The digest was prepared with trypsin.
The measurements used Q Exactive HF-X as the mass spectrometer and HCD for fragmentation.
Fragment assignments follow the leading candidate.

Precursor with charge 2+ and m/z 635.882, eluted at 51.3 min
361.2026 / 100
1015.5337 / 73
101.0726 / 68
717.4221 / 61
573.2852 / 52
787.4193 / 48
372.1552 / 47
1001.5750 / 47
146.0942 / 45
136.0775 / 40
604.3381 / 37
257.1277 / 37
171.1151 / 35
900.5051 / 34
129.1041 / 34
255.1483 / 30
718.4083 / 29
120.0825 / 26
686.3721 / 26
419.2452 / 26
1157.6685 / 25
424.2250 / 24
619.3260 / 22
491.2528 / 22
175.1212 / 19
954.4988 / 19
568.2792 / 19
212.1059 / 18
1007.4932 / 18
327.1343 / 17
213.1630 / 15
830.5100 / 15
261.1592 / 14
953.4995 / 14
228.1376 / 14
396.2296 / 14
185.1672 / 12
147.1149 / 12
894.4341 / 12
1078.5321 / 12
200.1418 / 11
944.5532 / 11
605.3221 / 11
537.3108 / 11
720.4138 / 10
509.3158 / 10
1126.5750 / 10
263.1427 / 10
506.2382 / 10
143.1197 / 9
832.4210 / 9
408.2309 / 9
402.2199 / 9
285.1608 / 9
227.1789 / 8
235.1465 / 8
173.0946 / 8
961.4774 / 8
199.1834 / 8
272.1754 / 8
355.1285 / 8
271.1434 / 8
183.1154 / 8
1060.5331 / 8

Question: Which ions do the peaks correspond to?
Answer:
  147.1149 y1 +K
  261.1592 y2 +N
  491.2528 y4 +ET
  604.3381 y5 +L
  717.4221 y6 +I
  830.5100 y7 +I
  944.5532 y8 +N
  1001.5750 y9 +G
  1157.6685 y11 +GV
  171.1151 b2 +IG
  129.1041 y1-18
  424.2250 b5-17
  537.3108 b6-17
  143.1197 a2
  271.1434 VGN internal
  285.1608 GNI internal

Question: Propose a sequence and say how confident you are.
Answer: IGVGNIILETNK (confident)

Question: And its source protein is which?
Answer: GNAT family N-acetyltransferase (KII88_02020, A0AB35FYC5, Leuconostoc gelidum), residues 110 to 121 (shared; other genes: 1).

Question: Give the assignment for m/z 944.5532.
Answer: Peak at m/z 944.5532, assigned y8: the last 8 residues (NIILETNK), charge 1+.

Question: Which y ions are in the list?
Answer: y1, y2, y4, y5, y6, y7, y8, y9 and y11.